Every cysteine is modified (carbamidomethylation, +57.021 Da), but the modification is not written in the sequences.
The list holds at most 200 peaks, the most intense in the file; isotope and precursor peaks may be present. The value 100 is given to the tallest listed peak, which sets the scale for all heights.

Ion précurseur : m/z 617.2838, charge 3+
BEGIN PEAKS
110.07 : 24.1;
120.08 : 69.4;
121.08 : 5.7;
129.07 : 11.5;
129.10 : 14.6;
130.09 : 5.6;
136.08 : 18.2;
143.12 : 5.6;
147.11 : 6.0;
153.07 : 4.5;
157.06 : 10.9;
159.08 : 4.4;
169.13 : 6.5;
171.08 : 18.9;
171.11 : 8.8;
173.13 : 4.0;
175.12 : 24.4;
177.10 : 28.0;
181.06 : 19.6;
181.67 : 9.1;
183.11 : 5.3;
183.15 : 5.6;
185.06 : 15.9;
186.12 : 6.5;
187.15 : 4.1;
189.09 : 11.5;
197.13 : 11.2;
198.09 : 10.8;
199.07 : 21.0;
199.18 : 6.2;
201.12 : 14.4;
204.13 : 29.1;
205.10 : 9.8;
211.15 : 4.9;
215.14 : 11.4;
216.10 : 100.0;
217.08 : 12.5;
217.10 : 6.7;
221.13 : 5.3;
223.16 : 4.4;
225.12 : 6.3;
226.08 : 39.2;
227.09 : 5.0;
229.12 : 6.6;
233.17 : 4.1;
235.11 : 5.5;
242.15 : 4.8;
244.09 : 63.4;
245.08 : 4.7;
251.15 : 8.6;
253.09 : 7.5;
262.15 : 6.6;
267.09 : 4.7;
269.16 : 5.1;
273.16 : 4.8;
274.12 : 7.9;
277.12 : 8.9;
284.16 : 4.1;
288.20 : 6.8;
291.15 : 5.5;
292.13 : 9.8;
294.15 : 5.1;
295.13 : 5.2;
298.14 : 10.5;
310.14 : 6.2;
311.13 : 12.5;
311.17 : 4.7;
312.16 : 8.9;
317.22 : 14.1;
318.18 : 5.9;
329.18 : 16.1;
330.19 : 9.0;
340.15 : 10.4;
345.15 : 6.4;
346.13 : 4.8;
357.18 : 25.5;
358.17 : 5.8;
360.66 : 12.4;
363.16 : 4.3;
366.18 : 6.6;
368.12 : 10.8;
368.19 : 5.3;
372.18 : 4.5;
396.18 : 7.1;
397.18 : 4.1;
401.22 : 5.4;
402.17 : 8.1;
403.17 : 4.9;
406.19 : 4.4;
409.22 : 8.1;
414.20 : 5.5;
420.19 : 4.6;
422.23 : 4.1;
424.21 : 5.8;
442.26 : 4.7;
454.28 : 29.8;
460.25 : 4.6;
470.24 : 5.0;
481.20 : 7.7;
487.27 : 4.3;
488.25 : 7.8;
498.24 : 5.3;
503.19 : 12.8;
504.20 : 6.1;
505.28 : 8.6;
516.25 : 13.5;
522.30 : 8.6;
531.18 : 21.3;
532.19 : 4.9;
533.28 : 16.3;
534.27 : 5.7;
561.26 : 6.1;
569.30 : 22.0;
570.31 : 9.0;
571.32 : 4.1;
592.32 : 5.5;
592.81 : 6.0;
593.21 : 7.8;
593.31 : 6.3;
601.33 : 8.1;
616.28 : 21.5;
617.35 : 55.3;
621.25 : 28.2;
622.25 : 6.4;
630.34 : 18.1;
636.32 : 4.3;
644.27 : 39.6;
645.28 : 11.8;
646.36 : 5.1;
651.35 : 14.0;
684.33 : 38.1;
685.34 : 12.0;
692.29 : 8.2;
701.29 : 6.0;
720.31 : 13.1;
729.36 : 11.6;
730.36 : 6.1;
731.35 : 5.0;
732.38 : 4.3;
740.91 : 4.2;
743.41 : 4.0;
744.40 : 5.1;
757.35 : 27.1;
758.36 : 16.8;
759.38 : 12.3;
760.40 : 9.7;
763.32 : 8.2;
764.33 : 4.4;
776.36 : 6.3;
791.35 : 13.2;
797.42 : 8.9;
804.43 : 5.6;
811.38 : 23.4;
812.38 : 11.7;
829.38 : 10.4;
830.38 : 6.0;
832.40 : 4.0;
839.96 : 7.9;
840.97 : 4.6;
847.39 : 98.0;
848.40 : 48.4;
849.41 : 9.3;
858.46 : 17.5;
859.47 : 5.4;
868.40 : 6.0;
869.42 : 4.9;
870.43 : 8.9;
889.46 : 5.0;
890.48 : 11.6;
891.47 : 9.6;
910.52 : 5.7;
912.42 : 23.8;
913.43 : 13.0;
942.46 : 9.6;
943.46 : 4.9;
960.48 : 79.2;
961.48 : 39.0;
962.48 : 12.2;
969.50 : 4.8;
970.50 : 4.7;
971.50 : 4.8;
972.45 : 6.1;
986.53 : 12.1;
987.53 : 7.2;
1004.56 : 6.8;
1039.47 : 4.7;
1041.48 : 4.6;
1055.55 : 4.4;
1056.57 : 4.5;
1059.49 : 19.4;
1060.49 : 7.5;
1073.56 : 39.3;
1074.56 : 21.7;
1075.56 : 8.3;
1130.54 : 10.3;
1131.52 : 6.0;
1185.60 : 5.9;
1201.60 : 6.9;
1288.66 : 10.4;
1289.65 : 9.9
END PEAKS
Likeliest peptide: M(ox)HGPAE(-h2o)VAFTCELFSR - moderate
Precursor neutral mass: 1848.830 Da
Peaks accounted for: 110.07 imm. H, 120.08 imm. F, 121.08 imm. F isotope, 175.12 y1, 262.15 y2, 267.09 b2-H2O, 311.13 b6(2+), 360.66 b7(2+), 396.18 b8(2+), 406.19 y6(2+), 409.22 y3, 505.28 y4-NH3, 522.30 y4, 621.25 b6, 622.25 b6 isotope, 651.35 y5, 720.31 b7, 791.35 b8, 811.38 y6, 812.38 y6 isotope, 912.42 y7, 913.43 y7 isotope, 1039.47 b10, 1041.48 y8-H2O, 1059.49 y8, 1060.49 y8 isotope, 1130.54 y9

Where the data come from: Organism: Mycobacterium tuberculosis H37Rv. The protease used was trypsin. The spectra were recorded on Orbitrap Eclipse.